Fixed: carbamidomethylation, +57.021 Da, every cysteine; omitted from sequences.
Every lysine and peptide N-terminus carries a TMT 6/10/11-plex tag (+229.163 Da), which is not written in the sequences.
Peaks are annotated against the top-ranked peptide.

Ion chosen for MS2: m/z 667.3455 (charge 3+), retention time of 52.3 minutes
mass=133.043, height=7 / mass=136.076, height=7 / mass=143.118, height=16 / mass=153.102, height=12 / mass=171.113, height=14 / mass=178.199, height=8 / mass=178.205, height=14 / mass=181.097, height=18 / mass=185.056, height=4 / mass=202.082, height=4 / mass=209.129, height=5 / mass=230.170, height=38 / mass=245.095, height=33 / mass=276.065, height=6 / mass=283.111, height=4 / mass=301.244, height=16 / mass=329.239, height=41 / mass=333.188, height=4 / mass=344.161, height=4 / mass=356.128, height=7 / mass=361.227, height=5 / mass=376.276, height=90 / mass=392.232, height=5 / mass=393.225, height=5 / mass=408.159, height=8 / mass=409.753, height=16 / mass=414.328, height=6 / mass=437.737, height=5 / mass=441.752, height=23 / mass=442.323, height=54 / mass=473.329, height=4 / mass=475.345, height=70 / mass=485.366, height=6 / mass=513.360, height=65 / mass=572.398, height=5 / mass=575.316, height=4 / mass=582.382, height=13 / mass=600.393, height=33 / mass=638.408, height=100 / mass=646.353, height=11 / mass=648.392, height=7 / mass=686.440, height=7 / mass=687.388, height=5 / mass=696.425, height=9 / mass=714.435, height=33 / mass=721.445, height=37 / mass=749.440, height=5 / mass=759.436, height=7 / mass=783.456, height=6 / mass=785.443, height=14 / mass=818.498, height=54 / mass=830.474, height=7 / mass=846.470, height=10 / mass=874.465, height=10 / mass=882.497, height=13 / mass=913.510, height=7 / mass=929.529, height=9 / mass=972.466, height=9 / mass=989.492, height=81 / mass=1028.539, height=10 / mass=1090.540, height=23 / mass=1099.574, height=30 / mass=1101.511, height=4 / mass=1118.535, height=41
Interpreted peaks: 376.276 (y1 +K); 475.345 (y2 +V); 638.408 (y3 +Y); 785.443 (y4 +M[Oxidation]); 393.225 (y4 2+); 882.497 (y5 +P); 441.752 (y5 2+); 329.239 (b1 +V); 442.323 (b2 +L); 513.360 (b3 +A); 600.393 (b4 +S); 714.435 (b5 +N); 874.465 (b6 +C); 989.492 (b7 +D); 1118.535 (b8 +E); 721.445 (y4-CH4SO); 361.227 (y4-CH4SO 2+); 818.498 (y5-CH4SO); 409.753 (y5-CH4SO 2+); 582.382 (b4-H2O); 696.425 (b5-H2O); 972.466 (b7-NH3); 1101.511 (b8-NH3); 301.244 (a1); 414.328 (a2); 485.366 (a3); 572.398 (a4); 686.440 (a5); 846.470 (a6); 1090.540 (a8); 202.082 (int(SN)); 245.095 (int(PM[Oxidation])); 276.065 (int(CD)); 408.159 (int(PM[Oxidation]Y)); 133.043 (immonium C(cam)); 136.076 (immonium Y); 230.170 (tag ion)
Candidate: VLASNCDEPM[Oxidation]YVK [99%]
PTMs: oxidation on M10
Calculated mass: 1999.0160 Da
Precursor mass error: -0.7 ppm
Intensity explained: 81%
Backbone bonds with an ion: 12 of 12
Taxon: Mus musculus
Measured neutral mass: 1999.015 Da
Peptide ends: one end was not made by the enzyme
Order taken from the database: none

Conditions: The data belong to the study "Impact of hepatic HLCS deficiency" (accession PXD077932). The sample was prepared from Mus musculus. Recorded for this sample: run type: fraction series; material: liver; genotype: Hlcs floxed; time: 24 h fasted; tmt mix: eGFP-injected control and iCre-injected Hlcs liver knockout; fraction: 3. enzyme=trypsin. These are HCD spectra acquired on Orbitrap Fusion Lumos.